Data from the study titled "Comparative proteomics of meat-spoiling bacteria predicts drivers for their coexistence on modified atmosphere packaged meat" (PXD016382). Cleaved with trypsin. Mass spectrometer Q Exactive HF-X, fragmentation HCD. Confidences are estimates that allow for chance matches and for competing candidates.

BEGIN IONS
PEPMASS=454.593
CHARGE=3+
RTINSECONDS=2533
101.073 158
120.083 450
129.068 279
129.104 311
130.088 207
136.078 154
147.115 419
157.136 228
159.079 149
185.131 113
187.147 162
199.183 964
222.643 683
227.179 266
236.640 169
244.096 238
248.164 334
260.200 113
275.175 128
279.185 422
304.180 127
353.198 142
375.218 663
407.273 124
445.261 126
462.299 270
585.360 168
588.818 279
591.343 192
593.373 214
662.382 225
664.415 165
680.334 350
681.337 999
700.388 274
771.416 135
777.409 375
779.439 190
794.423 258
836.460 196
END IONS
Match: FRAPIDAETITK, confident
Elemental formula: C61H100N16O19 | Calculated monoisotopic mass: 1360.7351 Da | Explained intensity: 37% | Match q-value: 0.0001 | Precursor neutral mass: 1360.757 Da | Residues the ladder does not order: F1-R2, T9-I10
Fragment matches: 147.12: y1, 248.16: y2, 462.30: y4, 591.34: y5, 662.38: y6, 777.41: y7, 304.18: b2, 375.22: b3, 236.64: b4++, 585.36: b5, 700.39: b6, 129.10: y1-H2O, 130.09: y1-NH3, 120.08: immonium F